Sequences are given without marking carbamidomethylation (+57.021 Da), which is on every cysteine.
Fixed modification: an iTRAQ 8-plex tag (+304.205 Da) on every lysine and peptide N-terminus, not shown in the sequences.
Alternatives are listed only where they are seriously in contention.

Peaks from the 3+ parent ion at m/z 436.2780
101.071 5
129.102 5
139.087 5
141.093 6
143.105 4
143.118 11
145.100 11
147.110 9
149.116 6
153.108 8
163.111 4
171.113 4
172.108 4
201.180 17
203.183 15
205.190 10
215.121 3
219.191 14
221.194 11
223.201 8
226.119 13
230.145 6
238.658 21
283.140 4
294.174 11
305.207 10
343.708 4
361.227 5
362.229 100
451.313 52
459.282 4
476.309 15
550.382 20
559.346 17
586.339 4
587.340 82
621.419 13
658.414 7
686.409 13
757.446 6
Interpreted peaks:
451.313: y1
550.382: y2
621.419: y3
362.229: b1
459.282: b2
587.340: b3
686.409: b4
757.446: b5
559.346: a3
658.414: a4
143.118: internal-VA-CO
171.113: internal-VA
226.119: internal-PQ
101.071: immonium Q
305.207: whole tag
Candidates:
  GPQVAVK, secure
Elemental formula: C45[13C]14H103N15[15N]2O15; Monoisotopic mass: 1305.8230 Da; Precursor error: -8.3 ppm; Cleavages seen: 6 of 6; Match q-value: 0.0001; Order not shown by the fragments: none

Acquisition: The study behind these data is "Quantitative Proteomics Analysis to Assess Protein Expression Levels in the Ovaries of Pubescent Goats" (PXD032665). The sample comes from Capra hircus. Sample conditions: strain: Anhui white goat; material: ovary; itraq mix: prepubertal and pubertal ovaries. The enzyme used for digestion was trypsin. The mass spectrometer used for acquisition was Q Exactive HF.